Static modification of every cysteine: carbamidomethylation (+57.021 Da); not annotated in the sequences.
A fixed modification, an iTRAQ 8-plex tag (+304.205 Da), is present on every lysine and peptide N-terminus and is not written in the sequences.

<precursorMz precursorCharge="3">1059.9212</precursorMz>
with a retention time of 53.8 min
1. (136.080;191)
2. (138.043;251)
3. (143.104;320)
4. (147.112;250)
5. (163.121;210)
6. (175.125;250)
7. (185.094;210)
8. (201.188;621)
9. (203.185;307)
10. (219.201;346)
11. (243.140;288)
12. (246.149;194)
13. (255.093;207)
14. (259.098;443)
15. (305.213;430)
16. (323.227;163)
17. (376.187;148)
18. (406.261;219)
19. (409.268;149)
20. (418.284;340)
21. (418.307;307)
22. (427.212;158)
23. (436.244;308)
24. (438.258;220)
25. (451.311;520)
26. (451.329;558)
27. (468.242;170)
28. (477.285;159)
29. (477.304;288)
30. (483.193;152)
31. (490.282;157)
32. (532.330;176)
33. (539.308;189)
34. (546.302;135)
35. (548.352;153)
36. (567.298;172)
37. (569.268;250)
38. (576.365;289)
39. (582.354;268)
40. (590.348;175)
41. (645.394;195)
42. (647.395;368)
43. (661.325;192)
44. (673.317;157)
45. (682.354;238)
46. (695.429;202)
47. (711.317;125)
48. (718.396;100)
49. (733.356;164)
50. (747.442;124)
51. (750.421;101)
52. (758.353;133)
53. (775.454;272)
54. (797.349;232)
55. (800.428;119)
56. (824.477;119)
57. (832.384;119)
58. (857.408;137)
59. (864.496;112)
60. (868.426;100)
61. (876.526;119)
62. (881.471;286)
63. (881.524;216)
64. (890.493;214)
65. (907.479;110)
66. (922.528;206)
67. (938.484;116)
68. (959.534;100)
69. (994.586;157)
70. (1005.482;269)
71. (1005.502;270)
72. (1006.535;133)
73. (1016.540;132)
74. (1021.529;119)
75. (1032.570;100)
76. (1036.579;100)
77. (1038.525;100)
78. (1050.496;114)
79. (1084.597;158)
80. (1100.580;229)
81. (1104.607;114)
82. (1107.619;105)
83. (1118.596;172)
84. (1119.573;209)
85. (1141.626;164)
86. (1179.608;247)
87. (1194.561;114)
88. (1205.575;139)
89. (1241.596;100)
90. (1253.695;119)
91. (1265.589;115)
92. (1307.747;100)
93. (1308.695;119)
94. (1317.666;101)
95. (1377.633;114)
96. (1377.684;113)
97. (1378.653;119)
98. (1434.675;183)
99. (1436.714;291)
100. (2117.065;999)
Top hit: TAVAQDDISGDGTTSTVIFIGELMK (confident, 99%)
PTMs: only the fixed ones | Explained intensity: 22% | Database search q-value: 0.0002 | From protein: T-complex protein 1 subunit zeta (Ahy_A04g017088, A0A445D9Y2) | Species: Arachis hypogaea | Measured neutral mass: 3176.742 Da | Order not shown by the fragments: S9-D11, T13-F19, I20-G21
Fragment matches: 305.213 [whole tag], 406.261 [b1], 451.311 [y1], 477.304 [b2], 576.365 [b3], 582.354 [y2], 647.395 [b4], 695.429 [y3], 775.454 [b5], 824.477 [y4], 864.496 [y5-NH3], 890.493 [b6], 994.586 [y6], 1005.502 [b7], 1021.529 [y17-H2O++], 1100.580 [b8-H2O], 1118.596 [b8], 1377.684 [b11], 1434.675 [b12]

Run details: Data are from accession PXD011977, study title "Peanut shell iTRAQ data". Sample species: Arachis hypogaea. The digestion used trypsin. Run on TripleTOF 5600.